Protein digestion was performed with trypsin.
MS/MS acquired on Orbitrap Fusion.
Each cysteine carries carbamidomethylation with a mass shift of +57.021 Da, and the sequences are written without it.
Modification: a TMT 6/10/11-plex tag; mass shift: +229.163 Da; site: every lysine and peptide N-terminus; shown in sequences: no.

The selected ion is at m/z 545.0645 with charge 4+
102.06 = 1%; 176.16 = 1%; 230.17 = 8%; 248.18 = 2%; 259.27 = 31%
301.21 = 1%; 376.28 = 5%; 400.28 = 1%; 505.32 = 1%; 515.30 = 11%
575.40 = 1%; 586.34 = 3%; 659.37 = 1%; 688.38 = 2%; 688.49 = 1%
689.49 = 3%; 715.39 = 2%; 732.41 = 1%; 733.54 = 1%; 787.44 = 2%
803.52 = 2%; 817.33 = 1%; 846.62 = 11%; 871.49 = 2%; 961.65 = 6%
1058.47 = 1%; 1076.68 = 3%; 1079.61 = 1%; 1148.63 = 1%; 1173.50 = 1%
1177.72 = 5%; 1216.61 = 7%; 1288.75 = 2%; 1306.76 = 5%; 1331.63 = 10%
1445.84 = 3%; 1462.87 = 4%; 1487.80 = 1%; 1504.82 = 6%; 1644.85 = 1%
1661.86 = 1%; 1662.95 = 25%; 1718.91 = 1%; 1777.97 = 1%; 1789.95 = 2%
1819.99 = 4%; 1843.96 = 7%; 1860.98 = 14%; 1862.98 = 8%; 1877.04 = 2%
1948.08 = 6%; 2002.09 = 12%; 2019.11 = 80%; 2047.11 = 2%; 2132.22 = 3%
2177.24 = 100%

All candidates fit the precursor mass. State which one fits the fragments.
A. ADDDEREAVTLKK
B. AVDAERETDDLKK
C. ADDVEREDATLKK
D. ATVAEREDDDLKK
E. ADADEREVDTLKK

Answer: B (AVDAERETDDLKK).

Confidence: secure, 99%
Peaks accounted for:
  102.06 E immonium
  230.17 tag ion
  301.21 b(1)
  376.28 y(1)
  400.28 b(2)
  515.30 b(3)
  586.34 b(4)
  715.39 b(5)
  733.54 y(2)
  846.62 y(3)
  871.49 b(6)
  961.65 y(4)
  1076.68 y(5)
  1177.72 y(6)
  1216.61 b(9)
  1288.75 y(7)-18
  1306.76 y(7)
  1331.63 b(10)
  1445.84 y(8)-17
  1462.87 y(8)
  1662.95 y(10)
  1777.97 y(11)
  1877.04 y(12)
  2177.24 parent